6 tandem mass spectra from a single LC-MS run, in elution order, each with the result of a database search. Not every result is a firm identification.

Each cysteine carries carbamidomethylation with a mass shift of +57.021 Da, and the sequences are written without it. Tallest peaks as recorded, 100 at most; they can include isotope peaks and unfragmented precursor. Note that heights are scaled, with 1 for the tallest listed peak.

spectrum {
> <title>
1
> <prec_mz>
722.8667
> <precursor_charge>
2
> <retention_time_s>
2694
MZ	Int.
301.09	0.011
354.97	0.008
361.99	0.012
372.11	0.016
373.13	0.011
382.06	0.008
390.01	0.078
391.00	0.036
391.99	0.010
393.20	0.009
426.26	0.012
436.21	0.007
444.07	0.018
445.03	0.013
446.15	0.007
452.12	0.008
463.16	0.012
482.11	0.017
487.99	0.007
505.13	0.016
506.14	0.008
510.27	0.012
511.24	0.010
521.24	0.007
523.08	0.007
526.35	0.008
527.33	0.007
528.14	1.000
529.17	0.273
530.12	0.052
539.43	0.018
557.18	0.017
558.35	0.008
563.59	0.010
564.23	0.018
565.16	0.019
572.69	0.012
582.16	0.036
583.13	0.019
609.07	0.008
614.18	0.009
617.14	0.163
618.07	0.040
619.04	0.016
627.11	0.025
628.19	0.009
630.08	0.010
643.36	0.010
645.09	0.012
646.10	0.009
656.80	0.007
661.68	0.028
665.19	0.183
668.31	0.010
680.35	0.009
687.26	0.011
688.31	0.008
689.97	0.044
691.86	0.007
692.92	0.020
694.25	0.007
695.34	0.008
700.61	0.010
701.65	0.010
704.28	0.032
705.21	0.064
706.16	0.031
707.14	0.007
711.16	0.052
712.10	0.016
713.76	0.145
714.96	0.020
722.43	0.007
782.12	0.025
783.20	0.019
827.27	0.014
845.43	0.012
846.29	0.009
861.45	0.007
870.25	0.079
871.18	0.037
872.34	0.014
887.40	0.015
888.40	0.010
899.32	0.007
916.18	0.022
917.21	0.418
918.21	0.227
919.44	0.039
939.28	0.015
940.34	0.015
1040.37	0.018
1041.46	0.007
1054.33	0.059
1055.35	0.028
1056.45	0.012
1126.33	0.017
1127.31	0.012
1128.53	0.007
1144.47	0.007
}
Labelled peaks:
y3	390.01
b10^2+	528.14
y12^2+	665.19
y7-17	870.25
y7-17 isotope	871.18
b10	1054.33
b10 isotope	1055.35
Peptide matches:
1) DTGIGIPERDQSR picked at isotope +1 | 0.99
Elemental formula: C58H98N20O23
Organism: Escherichia coli
Stretches of unproven order: T2-D10, Q11-R13

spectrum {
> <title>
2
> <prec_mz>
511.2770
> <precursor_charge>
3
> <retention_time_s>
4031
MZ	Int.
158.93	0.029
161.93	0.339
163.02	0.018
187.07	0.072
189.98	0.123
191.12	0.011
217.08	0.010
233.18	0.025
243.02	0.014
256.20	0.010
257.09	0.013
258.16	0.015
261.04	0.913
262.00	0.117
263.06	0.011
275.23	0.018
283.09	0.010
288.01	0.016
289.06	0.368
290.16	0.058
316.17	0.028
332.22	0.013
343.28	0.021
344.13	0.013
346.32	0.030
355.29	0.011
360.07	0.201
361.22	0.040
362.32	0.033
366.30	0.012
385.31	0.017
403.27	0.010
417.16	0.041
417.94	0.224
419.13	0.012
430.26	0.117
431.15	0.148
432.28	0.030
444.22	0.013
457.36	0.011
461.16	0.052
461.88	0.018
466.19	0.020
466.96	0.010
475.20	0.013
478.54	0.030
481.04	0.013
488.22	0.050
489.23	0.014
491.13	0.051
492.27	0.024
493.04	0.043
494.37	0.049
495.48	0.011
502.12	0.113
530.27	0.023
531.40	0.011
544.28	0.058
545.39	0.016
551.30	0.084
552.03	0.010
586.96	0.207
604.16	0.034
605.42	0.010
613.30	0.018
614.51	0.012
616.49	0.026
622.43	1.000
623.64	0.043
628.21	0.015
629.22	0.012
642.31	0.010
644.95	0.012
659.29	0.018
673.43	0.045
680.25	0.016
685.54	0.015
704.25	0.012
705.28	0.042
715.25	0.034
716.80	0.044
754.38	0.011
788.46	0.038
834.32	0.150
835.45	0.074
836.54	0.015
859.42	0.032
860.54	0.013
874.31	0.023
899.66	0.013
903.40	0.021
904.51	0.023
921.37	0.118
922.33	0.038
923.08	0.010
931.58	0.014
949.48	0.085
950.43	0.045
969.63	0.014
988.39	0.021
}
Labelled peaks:
a2	261.04
b2	289.06
b3	360.07
b3 isotope	361.22
y4	417.16
y9^2+	430.26
b4	431.15
b4 isotope	432.28
y5	488.22
y5 isotope	489.23
b5	544.28
b5 isotope	545.39
y11^2+	551.30
y12^2+	586.96
y13^2+	622.43
b6	673.43
y8	788.46
y9	859.42
y9 isotope	860.54
y10	988.39
Peptide matches:
1) [Delta:H(2)C(2)]-VYAAIEAGDKAAAQK | 0.80

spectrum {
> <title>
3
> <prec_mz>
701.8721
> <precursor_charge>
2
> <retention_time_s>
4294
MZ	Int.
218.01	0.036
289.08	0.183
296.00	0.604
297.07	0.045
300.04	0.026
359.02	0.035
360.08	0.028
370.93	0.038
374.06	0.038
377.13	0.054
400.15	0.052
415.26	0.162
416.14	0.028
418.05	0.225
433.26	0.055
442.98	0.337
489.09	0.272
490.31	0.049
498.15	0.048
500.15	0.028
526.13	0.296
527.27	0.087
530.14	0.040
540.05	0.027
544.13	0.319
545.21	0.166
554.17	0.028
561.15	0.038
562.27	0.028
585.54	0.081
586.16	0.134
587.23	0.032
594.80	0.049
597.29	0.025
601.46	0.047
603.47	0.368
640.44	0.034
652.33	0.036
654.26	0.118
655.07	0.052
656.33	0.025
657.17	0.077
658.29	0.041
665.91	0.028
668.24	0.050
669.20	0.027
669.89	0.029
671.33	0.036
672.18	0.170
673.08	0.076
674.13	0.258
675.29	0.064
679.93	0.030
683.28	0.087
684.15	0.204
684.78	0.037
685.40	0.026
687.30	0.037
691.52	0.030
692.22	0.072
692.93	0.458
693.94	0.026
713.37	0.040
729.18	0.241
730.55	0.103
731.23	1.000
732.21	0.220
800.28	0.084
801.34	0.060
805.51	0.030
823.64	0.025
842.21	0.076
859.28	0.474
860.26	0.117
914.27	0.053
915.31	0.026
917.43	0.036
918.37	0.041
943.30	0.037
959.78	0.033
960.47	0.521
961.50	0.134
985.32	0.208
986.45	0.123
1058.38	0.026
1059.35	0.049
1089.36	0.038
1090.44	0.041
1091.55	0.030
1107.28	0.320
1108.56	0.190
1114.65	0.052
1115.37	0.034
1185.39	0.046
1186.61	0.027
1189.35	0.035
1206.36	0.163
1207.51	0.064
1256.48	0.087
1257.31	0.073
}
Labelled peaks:
y2	218.01
y3	289.08
b3	296.00
y4	418.05
b4	442.98
y5	489.09
b5-18	526.13
b5-18 isotope	527.27
b5	544.13
y6-17	586.16
y6-17 isotope	587.23
y12^2+	603.47
b6-18	654.26
y7-17	657.17
y7-17 isotope	658.29
b6	672.18
b6 isotope	673.08
y7	674.13
y7 isotope	675.29
precursor-18^2+	692.93
b7	729.18
y8	731.23
y8 isotope	732.21
b8	800.28
y9-17	842.21
y9	859.28
y9 isotope	860.26
b9	914.27
b9 isotope	915.31
y10-17	943.30
y10	960.47
y10 isotope	961.50
b10	985.32
b10 isotope	986.45
y11-18	1089.36
y11	1107.28
b12	1185.39
y12	1206.36
y12 isotope	1207.51
b13	1256.48
b13 isotope	1257.31
Peptide matches:
1) [Delta:H(2)C(2)]-VAVFTQGANAEAAK | 0.90
Organism: Escherichia coli
Stretches of unproven order: V1-A2

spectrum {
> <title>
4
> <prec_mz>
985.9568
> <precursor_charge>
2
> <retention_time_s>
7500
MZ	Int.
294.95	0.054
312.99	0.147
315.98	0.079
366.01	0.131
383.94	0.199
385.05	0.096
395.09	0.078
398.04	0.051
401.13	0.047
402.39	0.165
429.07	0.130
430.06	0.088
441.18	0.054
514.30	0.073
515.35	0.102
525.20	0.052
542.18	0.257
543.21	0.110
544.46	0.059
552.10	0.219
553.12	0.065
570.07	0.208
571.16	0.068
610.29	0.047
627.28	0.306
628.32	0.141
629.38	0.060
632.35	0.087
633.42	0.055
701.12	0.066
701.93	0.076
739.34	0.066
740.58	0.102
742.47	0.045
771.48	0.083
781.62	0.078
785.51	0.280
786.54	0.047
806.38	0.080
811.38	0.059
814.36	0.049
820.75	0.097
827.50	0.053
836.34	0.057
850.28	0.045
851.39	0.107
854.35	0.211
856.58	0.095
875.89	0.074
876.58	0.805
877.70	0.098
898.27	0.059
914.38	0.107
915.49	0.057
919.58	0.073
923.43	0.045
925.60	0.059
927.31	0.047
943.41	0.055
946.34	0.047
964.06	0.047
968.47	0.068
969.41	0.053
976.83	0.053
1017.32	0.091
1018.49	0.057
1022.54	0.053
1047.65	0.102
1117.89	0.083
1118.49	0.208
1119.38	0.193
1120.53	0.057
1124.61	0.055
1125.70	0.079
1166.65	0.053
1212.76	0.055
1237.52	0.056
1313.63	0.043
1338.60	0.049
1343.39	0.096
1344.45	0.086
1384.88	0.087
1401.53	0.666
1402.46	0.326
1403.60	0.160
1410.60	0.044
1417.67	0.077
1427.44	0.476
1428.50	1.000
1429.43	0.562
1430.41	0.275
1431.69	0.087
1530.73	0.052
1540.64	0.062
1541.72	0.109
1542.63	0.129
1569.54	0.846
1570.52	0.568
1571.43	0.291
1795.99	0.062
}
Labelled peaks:
b3-18	312.99
b4-18	383.94
y3	441.18
a6	542.18
b6-18	552.10
b6	570.07
b6 isotope	571.16
y6	739.34
y13^2+	785.51
y14^2+	820.75
y7	854.35
precursor-18^2+	976.83
y8	1017.32
y8 isotope	1018.49
y9	1118.49
y11	1401.53
y11 isotope	1402.46
b14	1530.73
y13	1569.54
y13 isotope	1570.52
Peptide matches:
1) NN[Deamidated]TAPAPWTYDNIAYMK | 0.75
2) N[Deamidated]NTAPAPWTYDNIAYMK | 0.20
Localization is not certain.
Organism: Escherichia coli

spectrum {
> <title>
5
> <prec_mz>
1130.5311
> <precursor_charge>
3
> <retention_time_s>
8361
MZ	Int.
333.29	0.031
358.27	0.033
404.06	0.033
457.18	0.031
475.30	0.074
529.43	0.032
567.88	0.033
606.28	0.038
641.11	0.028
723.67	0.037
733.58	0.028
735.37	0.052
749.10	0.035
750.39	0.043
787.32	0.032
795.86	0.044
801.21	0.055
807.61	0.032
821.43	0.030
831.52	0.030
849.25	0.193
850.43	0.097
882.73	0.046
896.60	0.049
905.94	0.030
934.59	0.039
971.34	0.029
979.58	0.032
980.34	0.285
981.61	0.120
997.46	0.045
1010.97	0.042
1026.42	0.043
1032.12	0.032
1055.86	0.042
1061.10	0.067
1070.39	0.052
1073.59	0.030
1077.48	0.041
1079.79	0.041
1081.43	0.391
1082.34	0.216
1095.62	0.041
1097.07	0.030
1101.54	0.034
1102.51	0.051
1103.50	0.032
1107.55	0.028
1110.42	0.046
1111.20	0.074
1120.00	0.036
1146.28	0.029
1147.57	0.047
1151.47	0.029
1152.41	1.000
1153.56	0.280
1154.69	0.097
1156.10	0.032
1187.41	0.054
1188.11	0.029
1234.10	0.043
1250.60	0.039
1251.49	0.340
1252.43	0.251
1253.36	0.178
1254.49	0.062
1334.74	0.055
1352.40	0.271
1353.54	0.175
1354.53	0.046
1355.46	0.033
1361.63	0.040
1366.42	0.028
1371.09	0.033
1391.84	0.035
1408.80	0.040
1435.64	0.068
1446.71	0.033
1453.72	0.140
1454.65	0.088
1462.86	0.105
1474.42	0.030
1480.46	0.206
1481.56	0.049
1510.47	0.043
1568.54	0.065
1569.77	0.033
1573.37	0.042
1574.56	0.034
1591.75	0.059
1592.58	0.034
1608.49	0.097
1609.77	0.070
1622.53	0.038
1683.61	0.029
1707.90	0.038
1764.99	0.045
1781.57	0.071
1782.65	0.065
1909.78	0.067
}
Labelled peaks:
y3	333.29
y4	404.06
y5-18	457.18
y5	475.30
y6	606.28
y7	735.37
y8	849.25
y8 isotope	850.43
y9	980.34
b9	997.46
y10	1081.43
y10 isotope	1082.34
y11	1152.41
y11 isotope	1153.56
y12	1251.49
y12 isotope	1252.43
y13	1352.40
y13 isotope	1353.54
b13	1453.72
b13 isotope	1454.65
y14	1480.46
y14 isotope	1481.56
b14	1568.54
y15	1608.49
y16	1707.90
b16	1781.57
b16 isotope	1782.65
b17	1909.78
Peptide matches:
1) GTDELNEHTQQTVDNVQQTVATMNQ[Deamidated]MAASVK | 0.75
2) GTDELNEHTQQTVDNVQQTVATMN[Deamidated]QMAASVK | 0.20
Localization is not certain.
Organism: Escherichia coli

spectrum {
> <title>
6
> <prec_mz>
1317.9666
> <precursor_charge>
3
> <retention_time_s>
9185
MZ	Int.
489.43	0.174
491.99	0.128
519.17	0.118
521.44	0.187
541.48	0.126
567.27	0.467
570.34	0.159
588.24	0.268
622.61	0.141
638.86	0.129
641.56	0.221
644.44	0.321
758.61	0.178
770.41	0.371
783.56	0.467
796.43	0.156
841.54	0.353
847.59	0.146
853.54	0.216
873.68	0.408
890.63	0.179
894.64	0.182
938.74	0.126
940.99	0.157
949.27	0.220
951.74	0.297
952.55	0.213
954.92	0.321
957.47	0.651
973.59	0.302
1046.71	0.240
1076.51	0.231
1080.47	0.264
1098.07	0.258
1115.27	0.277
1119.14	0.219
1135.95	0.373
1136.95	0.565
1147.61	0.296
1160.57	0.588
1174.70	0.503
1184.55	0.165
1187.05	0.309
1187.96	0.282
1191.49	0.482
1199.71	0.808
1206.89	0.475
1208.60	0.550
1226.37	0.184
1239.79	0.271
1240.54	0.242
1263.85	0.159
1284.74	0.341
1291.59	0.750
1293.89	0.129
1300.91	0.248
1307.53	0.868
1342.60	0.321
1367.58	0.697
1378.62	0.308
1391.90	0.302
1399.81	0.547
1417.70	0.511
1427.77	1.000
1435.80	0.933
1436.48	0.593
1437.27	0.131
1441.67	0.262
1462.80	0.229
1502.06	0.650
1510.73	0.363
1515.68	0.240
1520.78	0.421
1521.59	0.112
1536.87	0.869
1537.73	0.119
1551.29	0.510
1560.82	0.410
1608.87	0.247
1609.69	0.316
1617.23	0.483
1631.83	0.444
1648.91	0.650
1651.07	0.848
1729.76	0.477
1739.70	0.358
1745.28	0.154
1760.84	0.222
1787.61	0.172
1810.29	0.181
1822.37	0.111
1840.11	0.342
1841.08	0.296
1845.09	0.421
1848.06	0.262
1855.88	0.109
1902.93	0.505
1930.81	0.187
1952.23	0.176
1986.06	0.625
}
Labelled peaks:
b11	1184.55
y12	1206.89
y26-18^2+	1239.79
y13	1307.53
y14	1378.62
y15	1435.80
y16	1536.87
y16 isotope	1537.73
b16-17	1608.87
b36^2+ or y35-18^2+	1745.28
y19	1840.11
y19 isotope	1841.08
b39^2+	1902.93
Peptide matches:
1) ITGGDNDGKYYAVTVANDGTVTMATGATANATVTDANTTK picked at isotope +1 | 0.90
Elemental formula: C164H264N46O65S
Stretches of unproven order: I1-Y11, A12-V21, T22-A24, A29-T39

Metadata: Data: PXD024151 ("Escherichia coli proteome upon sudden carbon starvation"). The material is from Escherichia coli. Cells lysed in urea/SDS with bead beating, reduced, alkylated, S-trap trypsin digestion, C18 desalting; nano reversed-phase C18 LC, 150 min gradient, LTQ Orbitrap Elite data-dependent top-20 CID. Sample conditions: material: cells. Peptides were generated by digestion with trypsin. Mass spectrometer: LTQ Orbitrap Elite. Fragmentation method: CID. Fragment m/z values are accurate only to about 0.5.